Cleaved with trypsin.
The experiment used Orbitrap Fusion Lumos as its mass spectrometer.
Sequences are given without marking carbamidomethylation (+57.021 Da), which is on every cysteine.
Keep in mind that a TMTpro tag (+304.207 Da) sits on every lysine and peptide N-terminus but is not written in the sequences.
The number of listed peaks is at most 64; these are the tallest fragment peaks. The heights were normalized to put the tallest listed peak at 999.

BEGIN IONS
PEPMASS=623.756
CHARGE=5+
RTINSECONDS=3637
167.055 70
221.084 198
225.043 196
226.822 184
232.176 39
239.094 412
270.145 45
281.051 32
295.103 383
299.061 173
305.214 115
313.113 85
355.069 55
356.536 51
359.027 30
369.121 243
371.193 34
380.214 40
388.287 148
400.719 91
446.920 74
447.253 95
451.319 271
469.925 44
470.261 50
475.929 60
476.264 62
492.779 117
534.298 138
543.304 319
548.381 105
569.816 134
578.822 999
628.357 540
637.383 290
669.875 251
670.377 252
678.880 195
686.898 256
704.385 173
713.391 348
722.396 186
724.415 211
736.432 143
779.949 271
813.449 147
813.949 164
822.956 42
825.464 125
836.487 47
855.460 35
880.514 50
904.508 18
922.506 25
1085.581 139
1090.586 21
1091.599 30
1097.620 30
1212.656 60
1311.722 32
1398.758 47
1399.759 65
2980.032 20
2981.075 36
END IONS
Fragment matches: 451.319 [y1 +K] | 637.383 [y3 +GE] | 724.415 [y4 +S] | 825.464 [y5 +T] | 686.898 [y7++ +DK] | 736.432 [y8++ +V] | 779.949 [y9++ +S] | 836.487 [y10++ +L] | 400.719 [b4++] | 492.779 [b6++ +AL] | 543.304 [b7++ +T] | 578.822 [b8++ +A] | 628.357 [b9++ +V] | 678.880 [b10++ +T] | 722.396 [b11++ +S] | 534.298 [b7-H2O++] | 569.816 [b8-H2O++] | 669.875 [b10-H2O++] | 713.391 [b11-H2O++] | 813.449 [b13-H2O++] | 305.214 [whole tag] | 670.377 [b10-H2O++ isotope] | 813.949 [b13-H2O++ isotope]
Peptide: RSHDALTAVTSLSVDKTSGEK
Probability correct: 99%
Calculated monoisotopic mass: 3113.7502 Da
Matched intensity: 60%
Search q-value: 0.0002
Measured neutral mass: 3113.744 Da
Order not shown by the fragments: R1-D4, A5-L6, D15-K16, G19-E20